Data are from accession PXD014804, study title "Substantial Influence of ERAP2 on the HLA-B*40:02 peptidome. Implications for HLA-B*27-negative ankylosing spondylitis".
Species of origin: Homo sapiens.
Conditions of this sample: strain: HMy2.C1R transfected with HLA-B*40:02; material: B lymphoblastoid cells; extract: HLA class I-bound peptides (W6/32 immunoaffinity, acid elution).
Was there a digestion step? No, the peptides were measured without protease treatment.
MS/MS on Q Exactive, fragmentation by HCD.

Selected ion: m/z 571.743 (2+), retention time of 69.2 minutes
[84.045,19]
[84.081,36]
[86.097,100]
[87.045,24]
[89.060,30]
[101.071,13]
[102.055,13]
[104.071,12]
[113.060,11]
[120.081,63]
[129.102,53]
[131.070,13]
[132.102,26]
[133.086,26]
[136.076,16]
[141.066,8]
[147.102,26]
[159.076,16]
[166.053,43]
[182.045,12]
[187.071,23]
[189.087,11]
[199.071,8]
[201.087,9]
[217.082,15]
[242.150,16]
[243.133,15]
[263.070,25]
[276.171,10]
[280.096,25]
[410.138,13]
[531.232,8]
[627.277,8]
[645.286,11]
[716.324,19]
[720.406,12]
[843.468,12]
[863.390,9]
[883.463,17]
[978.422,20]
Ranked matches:
1. (-17.03)-QEFKEAFNM(+15.99) (firm)
PTMs: cyclisation to pyroglutamate on the N-terminus and oxidation on M9; Molecular formula: C51H71N11O17S; Theoretical neutral mass: 1141.4750 Da; Cleavages seen: 4 of 8; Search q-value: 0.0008; Observed mass: 1141.471 Da; Order not fixed by the main ion series: Q1-E5
Labelled peaks: 84.045 a1, 84.081 imm(K-NH3), 101.071 imm(Q), 102.055 imm(E), 120.081 imm(F), 166.053 y1, 263.070 y2-NH3, 280.096 y2, 410.138 y3-NH3, 627.277 b5-H2O, 645.286 b5, 716.324 b6, 863.390 b7